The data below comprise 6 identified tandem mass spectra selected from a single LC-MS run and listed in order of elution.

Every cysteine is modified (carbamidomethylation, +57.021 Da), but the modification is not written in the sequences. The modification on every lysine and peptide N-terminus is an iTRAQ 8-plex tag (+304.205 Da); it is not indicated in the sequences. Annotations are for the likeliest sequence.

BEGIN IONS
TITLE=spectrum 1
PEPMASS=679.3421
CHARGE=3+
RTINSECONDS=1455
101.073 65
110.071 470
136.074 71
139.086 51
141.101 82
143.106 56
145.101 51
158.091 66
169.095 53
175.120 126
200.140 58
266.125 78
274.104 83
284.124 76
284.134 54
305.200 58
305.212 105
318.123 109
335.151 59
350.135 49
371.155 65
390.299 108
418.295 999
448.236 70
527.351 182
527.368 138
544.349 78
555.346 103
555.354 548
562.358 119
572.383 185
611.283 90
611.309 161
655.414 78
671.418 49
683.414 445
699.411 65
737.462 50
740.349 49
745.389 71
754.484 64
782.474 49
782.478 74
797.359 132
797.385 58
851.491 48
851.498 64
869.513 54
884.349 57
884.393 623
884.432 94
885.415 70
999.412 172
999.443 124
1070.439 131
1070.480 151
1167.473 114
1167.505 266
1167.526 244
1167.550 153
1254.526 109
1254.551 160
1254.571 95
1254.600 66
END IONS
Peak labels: y1 +R (175.120); y2 +C (335.151); y3 +I (448.236); y5 +EY (740.349); y6 +G (797.359); y7 +S (884.393); y8 +D (999.412); y9 +A (1070.439); y10 +P (1167.505); y11 +S (1254.551); b1 +L (418.295); b2 +H (555.354); b3 +Q (683.414); b4 +V (782.478); b5 +S (869.513); y1-NH3 (158.091); y2-NH3 (318.123); b5-H2O (851.498); a1 (390.299); a2 (527.368); a3 (655.414); a4 (754.484); internal PA-CO (141.101); internal PA (169.095); internal HQ (266.125); internal ADS (274.104); internal PAD (284.124); internal GEY (350.135); internal SPAD (371.155); immonium H (110.071); immonium Y (136.074); tag ion (305.212)
Peptide call: LHQVSPADSGEYICR [very high]
Calculated monoisotopic mass: 2035.0100 Da
Cleavages seen: 13 of 14
Source protein: Heparan sulfate proteoglycan 2 (HSPG2, A0ABI8AJX6)
Residues: 2226-2240
Neutral mass: 2035.004 Da

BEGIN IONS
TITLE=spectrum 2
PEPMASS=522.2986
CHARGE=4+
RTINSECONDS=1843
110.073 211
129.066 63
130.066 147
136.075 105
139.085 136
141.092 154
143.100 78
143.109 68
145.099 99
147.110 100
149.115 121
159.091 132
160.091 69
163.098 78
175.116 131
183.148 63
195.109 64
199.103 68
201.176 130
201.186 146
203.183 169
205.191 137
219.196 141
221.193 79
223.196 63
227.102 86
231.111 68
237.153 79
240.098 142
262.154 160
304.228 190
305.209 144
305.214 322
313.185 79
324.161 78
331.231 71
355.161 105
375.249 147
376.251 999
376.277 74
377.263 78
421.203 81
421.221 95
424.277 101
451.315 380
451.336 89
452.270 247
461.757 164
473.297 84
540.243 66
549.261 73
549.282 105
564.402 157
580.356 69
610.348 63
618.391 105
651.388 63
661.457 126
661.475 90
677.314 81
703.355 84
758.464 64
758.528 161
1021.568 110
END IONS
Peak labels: y1 +K (451.315); y2 +L (564.402); y3 +P (661.457); y3++ (331.231); b1 +A (376.251); b2 +P (473.297); internal PEQ (355.161); tag ion (305.214)
Peptide call: APPPEQQFEPPLK [high]
Calculated monoisotopic mass: 2085.1720 Da
Cleavages seen: 5 of 12
Source protein: 2-aminoethanethiol dioxygenase (ADO, A0ABI7ZE12)
Residues: 146-158
Neutral mass: 2085.165 Da

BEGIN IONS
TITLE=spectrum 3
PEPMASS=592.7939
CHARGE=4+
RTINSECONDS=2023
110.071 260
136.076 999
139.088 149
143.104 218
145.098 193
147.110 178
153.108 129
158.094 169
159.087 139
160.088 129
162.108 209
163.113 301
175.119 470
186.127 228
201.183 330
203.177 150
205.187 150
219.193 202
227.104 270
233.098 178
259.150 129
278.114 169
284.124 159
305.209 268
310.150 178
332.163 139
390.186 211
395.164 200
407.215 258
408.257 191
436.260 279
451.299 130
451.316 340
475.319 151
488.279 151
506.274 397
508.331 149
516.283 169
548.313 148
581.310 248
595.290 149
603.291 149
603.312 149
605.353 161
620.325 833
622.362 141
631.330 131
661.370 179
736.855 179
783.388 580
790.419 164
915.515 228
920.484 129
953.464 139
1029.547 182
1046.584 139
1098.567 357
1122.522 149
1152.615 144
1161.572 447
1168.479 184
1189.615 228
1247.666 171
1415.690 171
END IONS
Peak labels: y1 +R (175.119); y3 +MT (407.215); y4 +V (506.274); y5 +N (620.325); y6 +Y (783.388); b1 +M (436.260); b5 (915.515); b6 +N (1029.547); b7++ +C (595.290); b9 +PE (1415.690); b10++ +G (736.855); y1-NH3 (158.094); y3-NH3 (390.186); y5-NH3 (603.291); y10-H2O (1161.572); a1 (408.257); internal PE (227.104); internal MT (233.098); internal YN (278.114); internal PEG (284.124); immonium Y (136.076)
Peptide call: MPRPENCPEGLYNVMTR [very high]
Calculated monoisotopic mass: 2367.1440 Da
Cleavages seen: 11 of 16
Source protein: Tyrosine-protein kinase (HCK, A0ABI7ZNP7)
Residues: 474-490
Neutral mass: 2367.146 Da

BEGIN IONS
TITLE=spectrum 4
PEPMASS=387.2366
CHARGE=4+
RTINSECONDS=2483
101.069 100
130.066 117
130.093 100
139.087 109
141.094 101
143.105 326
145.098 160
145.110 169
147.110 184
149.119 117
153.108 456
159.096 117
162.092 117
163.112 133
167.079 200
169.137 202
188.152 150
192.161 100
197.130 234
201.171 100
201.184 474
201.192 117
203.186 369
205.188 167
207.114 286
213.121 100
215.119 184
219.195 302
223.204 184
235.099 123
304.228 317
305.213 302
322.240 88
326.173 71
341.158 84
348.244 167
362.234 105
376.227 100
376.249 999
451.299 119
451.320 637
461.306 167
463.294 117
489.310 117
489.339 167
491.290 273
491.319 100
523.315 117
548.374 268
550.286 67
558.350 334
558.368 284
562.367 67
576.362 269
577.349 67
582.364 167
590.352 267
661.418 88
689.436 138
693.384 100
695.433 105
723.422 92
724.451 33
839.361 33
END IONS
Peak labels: y1 +K (451.320); y2 +M (582.364); b1 +A (376.249); b2 +L (489.339); b3 +S (576.362); b4 +F (723.422); y3-NH3 (693.384); b3-H2O (558.350); a3 (548.374); tag ion (305.213)
Peptide call: ALSFIQMK [very high]
Calculated monoisotopic mass: 1544.9210 Da
Cleavages seen: 6 of 7
Source protein: HP domain-containing protein (AVIL, A0ABI7X9F4)
Residues: 312-319
Neutral mass: 1544.917 Da

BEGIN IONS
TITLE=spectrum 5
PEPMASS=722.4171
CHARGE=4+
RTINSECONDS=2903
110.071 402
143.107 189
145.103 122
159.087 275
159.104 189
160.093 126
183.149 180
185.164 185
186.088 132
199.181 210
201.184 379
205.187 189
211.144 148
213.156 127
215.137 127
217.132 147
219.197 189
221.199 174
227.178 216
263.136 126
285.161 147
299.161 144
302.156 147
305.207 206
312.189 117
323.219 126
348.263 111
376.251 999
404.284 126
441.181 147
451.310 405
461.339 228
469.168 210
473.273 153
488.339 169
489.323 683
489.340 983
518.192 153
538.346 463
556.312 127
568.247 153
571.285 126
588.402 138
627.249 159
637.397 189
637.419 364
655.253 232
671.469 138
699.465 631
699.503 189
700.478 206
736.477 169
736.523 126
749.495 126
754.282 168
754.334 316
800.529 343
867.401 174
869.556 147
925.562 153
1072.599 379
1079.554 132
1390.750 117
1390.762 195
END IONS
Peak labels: y1 +K (451.310); y2 +S (538.346); y3 +V (637.419); y4 +V (736.477); y9 (1390.750); b1 +A (376.251); b2 +L (489.340); b4 +PL (699.465); b5 +T (800.529); b6-H2O (869.556); a2 (461.339); internal PLT (312.189); internal SDEH (469.168); internal WSDE (518.192); immonium H (110.071)
Peptide call: ALPLTSGQVLLVWSDEHVVSK [high]
Calculated monoisotopic mass: 2885.6476 Da
Cleavages seen: 9 of 20
Source protein: Alpha-L-iduronidase (IDUA, A0ABI7VUB2)
Residues: 654-674
Neutral mass: 2885.639 Da

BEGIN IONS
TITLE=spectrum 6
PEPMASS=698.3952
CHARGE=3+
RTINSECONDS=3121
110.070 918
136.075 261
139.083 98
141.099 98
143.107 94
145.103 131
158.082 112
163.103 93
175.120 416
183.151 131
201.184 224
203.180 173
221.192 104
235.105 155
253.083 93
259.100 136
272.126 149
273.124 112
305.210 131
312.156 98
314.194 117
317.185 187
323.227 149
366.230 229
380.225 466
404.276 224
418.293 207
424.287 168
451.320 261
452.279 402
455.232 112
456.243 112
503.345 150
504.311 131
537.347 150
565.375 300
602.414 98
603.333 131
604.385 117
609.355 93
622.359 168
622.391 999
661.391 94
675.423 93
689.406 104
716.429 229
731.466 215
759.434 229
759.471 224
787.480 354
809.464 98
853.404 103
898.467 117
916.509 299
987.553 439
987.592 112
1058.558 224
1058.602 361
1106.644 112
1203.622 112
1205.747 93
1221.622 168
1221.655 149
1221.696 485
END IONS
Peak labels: y1 +R (175.120); y6 (716.429); y7 +A (787.480); y8 +E (916.509); y9 +A (987.553); y10 +A (1058.602); y11 +Y (1221.655); b1 +F (452.279); b2 +L (565.375); b3 +G (622.391); b4 +H (759.434); b4++ (380.225); b7 +LYA (1106.644); y2-NH3 (273.124); y11-H2O (1203.622); b3-H2O (604.385); a1 (424.287); internal AAE (272.126); immonium H (110.070); immonium Y (136.075)
Peptide call: FLGHLYAAEALISLDR [very high]
Calculated monoisotopic mass: 2092.1624 Da
Cleavages seen: 11 of 15
Source protein: CCR4-NOT transcription complex subunit 10 (CNOT10, A0ABI7WC13)
Residues: 626-641
Neutral mass: 2092.164 Da

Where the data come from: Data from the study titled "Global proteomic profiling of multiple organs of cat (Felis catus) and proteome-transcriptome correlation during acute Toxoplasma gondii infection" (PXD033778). Organism of origin: Felis catus. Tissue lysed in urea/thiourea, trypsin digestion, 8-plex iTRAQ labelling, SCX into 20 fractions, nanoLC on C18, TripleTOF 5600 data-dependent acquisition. Experimental condition: time: 7 days post-infection. Proteins were proteolysed with trypsin. Data were collected on TripleTOF 5600.